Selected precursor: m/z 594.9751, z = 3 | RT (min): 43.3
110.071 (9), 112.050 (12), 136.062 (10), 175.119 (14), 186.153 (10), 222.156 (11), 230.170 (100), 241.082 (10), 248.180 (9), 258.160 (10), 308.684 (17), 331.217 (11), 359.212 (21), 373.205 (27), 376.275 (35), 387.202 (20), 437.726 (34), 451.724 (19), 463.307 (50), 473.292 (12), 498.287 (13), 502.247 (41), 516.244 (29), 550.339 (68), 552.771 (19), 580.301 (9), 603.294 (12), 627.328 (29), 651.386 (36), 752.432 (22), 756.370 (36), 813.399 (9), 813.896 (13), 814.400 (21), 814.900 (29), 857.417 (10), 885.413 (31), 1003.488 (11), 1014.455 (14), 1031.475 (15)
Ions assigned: 376.28 [y1] | 463.31 [y2] | 550.34 [y3] | 651.39 [y4] | 752.43 [y5] | 359.21 [b1] | 258.16 [b2++] | 387.20 [b4++] | 451.72 [b5++] | 1031.48 [b6] | 516.24 [b6++] | 498.29 [b2-NH3] | 627.33 [b3-NH3] | 756.37 [b4-NH3] | 885.41 [b5-NH3] | 1014.46 [b6-NH3] | 331.22 [a1] | 1003.49 [a6] | 230.17 [intact tag]
Leading candidate: (tmt)-EREEQ(deam)ETTSSK(tmt) - fairly high, 95%
Modifications: a TMT 6/10/11-plex tag on the N-terminus, deamidation on Q5 and a TMT 6/10/11-plex tag on K11
Molecular formula: C67[13C]8H125N17[15N]2O30
Theoretical neutral mass: 1781.9049 Da
Explained intensity: 63%
Backbone bonds with an ion: 9 of 10
Protein match: Nucleoprotein TPR (TPR, P12270)
Protein's organism: Homo sapiens
Precursor neutral mass: 1781.903 Da
Residues whose order the peaks leave open: none

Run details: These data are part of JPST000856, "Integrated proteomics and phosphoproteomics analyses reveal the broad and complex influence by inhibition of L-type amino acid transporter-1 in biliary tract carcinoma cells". The sample material stems from Homo sapiens. Sample details: strain: HuCCT1; material: biliary tract cancer cells; extract: whole proteome. Enzyme: trypsin. What were the spectra measured on? Q Exactive.